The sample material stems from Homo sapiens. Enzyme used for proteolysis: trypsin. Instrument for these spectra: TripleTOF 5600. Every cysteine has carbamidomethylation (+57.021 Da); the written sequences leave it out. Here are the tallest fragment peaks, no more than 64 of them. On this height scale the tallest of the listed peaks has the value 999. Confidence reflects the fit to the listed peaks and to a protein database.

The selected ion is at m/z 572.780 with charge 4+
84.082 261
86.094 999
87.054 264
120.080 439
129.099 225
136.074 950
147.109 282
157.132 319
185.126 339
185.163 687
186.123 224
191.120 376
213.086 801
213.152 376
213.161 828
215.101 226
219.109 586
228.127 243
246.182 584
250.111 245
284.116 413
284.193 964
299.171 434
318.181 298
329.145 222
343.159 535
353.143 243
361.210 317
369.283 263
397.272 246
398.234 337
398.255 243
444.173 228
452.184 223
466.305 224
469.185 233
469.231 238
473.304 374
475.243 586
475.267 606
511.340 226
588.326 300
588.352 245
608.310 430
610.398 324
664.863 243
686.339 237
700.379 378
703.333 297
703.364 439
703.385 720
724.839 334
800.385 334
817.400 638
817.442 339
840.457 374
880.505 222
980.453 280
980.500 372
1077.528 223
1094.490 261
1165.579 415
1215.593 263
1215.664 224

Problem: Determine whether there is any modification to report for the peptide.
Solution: None to report.

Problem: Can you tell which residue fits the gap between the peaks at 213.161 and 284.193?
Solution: A gap of 71.032 fits alanine (A), residue mass 71.037.

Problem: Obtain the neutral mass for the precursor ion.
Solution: 2287.091 Da, found by subtracting 1.00728 from the m/z and multiplying the difference by 4.

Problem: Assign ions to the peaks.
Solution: 246.18 is y2 +VK, 361.21 is y3 +D, 475.24 is y4 +N, 588.33 is y5 +I, 703.36 is y6 +D, 817.40 is y7 +N, 980.45 is y8 +Y, 1094.49 is y9 +N, 724.84 is y13²⁺, 213.16 is b2 +VI, 284.19 is b3 +A, 610.40 is b6 +INV, 840.46 is b8 +DD, 686.34 is y6-NH3, 800.39 is y7-NH3, 185.16 is a2, 299.17 is int AIN, 329.15 is int NVD, 343.16 is int NDI, 444.17 is int NVDD, 84.08 is immonium K-NH3, 86.09 is immonium L/I, 136.07 is immonium Y

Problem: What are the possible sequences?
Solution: VIAINVDDPDAANYNDINDVK
Probability: 0.99
Alternative assignments: nothing close

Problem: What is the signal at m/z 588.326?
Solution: At m/z 588.326 the ion is y5, which denotes the last 5 residues (INDVK), charge 1+.

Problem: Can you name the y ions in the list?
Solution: y2, y3, y4, y5, y6, y7, y8, y9 and y13.

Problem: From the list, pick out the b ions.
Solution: b2, b3, b6 and b8.